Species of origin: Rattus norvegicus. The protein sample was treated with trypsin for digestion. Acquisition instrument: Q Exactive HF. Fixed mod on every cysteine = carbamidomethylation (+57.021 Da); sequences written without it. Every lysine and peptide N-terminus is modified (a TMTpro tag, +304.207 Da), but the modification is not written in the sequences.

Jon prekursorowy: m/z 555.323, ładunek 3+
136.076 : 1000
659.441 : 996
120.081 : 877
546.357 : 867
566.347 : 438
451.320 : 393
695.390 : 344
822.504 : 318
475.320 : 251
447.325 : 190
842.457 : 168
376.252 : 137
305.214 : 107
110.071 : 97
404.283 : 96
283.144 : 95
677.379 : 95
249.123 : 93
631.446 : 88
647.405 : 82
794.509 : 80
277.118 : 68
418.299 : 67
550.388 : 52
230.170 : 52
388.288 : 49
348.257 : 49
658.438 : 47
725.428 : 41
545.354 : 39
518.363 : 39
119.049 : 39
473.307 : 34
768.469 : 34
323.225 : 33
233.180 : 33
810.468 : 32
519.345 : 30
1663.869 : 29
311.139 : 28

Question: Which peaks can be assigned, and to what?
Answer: 120.081 is imm. F | 136.076 is imm. Y | 249.123 is FE-CO internal | 277.118 is FE internal | 283.144 is YF-CO internal | 305.214 is tag ion | 311.139 is YF internal | 348.257 is a(1) | 376.252 is b(1) | 447.325 is a(2) | 451.320 is y(1) | 475.320 is b(2) | 518.363 is a(3) | 546.357 is b(3) | 566.347 is y(2) | 631.446 is a(4) | 659.441 is b(4) | 677.379 is y(3)-H2O | 695.390 is y(3) | 794.509 is a(5) | 822.504 is b(5) | 842.457 is y(4)

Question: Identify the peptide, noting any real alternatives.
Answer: AVALYFEDK
Estimated probability: 99%

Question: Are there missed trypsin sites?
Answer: Missed sites: 0.

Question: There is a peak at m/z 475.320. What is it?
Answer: m/z 475.320 is identified as b(2), representing the first 2 residues (AV), charge 1+.

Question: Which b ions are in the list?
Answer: b1, b2, b3, b4 and b5.